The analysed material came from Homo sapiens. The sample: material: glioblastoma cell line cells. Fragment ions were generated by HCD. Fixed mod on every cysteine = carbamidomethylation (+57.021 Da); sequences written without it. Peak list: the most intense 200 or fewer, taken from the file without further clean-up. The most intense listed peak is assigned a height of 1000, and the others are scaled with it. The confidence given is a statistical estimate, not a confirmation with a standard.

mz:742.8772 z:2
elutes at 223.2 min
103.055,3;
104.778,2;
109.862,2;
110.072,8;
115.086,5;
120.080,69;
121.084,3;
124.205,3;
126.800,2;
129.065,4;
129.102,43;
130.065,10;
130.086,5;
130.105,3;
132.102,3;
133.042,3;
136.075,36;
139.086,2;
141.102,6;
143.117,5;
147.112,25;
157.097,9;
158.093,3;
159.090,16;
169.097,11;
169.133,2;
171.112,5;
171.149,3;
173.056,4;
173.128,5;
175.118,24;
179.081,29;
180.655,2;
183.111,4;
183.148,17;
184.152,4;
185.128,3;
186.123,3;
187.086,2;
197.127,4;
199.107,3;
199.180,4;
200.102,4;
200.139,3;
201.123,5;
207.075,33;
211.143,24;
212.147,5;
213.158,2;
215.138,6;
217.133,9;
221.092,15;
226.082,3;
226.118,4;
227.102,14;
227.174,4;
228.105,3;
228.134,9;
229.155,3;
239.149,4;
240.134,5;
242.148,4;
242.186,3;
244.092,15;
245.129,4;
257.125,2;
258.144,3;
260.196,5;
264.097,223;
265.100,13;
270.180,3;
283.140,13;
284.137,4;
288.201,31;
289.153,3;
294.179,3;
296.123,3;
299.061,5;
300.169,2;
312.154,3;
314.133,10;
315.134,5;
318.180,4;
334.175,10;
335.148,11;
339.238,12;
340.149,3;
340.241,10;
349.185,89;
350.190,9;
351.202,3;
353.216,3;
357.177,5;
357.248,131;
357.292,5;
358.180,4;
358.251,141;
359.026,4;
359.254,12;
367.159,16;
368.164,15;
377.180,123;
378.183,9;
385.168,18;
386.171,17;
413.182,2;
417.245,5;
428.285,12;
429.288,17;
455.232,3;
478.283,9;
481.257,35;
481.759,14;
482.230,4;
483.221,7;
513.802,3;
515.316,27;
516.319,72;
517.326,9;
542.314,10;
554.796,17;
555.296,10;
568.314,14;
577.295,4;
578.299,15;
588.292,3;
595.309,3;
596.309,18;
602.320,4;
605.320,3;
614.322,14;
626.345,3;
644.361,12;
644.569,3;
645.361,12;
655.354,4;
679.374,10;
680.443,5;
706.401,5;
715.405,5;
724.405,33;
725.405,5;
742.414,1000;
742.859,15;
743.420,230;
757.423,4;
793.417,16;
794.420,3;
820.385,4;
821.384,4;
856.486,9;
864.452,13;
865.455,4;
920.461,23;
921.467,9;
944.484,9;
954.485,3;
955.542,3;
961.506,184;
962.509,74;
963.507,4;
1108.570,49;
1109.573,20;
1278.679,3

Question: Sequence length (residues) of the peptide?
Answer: The peptide is 12 residues long.

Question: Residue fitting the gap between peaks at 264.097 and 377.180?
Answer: Subtraction gives 113.083, which matches the residue mass of leucine or isoleucine (L/I) (113.084).

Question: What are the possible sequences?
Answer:
1) [Carbamyl]-YGLFPANYVELR	99%

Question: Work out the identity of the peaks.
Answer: 264.097 is b2, 961.506 is y8, 377.180 is b3, 349.185 is a3, 962.509 is y8 isotope, 120.080 is immonium F, 1108.570 is y9, 136.075 is immonium Y, 481.257 is y8++, 207.075 is b1, 288.201 is y2, 179.081 is a1, 175.118 is y1, 1109.573 is y9 isotope, 554.796 is y9++, 793.417 is y6, 481.759 is y8++ isotope, 265.100 is b2 isotope, 864.452 is y7, 283.140 is int(PAN), 169.097 is int(PA), 679.374 is y5, 555.296 is y9++ isotope, 944.484 is y8-NH3, 378.183 is b3 isotope, 350.190 is a3 isotope, 217.133 is int(FP-CO), 141.102 is int(PA-CO), 171.112 is int(GL), 417.245 is y3, 143.117 is int(GL-CO), 865.455 is y7 isotope, 318.180 is int(GLF), 963.507 is y8 2nd isotope, 245.129 is int(FP), 794.420 is y6 isotope, 1278.679 is y11, 158.093 is y1-NH3, 121.084 is immonium F isotope

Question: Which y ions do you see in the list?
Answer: y1, y2, y3, y5, y6, y7, y8, y9 and y11.